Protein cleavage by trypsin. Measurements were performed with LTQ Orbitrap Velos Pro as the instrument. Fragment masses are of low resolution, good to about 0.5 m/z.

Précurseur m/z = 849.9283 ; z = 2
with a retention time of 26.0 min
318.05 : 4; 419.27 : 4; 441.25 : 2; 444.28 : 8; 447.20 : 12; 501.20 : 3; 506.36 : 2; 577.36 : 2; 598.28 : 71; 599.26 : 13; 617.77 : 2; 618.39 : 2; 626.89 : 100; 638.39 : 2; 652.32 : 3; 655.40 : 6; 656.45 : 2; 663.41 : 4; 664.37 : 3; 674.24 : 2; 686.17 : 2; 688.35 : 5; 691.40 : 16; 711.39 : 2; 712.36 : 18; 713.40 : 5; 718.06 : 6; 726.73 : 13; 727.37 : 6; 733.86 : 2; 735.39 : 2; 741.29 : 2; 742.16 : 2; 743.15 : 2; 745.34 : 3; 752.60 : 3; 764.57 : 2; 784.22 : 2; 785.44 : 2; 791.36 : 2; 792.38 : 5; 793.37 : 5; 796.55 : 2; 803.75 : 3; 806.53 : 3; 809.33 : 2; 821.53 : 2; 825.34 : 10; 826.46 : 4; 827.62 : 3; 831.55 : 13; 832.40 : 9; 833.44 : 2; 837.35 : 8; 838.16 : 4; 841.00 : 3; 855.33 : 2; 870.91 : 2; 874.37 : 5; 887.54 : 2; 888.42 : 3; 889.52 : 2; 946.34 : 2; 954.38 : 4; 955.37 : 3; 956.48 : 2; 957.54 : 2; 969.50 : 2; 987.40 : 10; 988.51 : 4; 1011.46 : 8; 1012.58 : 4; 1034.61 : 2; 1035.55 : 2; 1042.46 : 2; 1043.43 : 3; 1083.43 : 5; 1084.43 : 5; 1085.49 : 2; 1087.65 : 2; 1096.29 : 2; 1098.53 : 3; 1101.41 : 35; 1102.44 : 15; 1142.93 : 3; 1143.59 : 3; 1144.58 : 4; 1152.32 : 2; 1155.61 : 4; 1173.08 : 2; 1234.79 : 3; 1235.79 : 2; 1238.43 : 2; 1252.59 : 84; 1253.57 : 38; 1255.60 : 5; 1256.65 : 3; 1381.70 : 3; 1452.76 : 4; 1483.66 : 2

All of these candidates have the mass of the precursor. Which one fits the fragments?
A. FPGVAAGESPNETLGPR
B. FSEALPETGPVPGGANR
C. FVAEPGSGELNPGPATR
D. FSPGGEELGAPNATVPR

Pick C, FVAEPGSGELNPGPATR.

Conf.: secure, 99%
Assigned peaks:
444.28: y4
501.20: y5
598.28: y6
712.36: y7
825.34: y8
954.38: y9
1011.46: y10
1098.53: y11
1155.61: y12
1252.59: y13
626.89: y13^2
1381.70: y14
691.40: y14^2
1452.76: y15
726.73: y15^2
318.05: b3
447.20: b4
688.35: b7
745.34: b8
874.37: b9
987.40: b10
1101.41: b11
1255.60: b13
1083.43: b11-18
1084.43: b11-17
419.27: a4
841.00: precursor-18^2
599.26: y6 iso1
713.40: y7 iso1
826.46: y8 iso1
955.37: y9 iso1
988.51: b10 iso1
1012.58: y10 iso1
1085.49: b11-17 iso1
1102.44: b11 iso1
1253.57: y13 iso1
1256.65: b13 iso1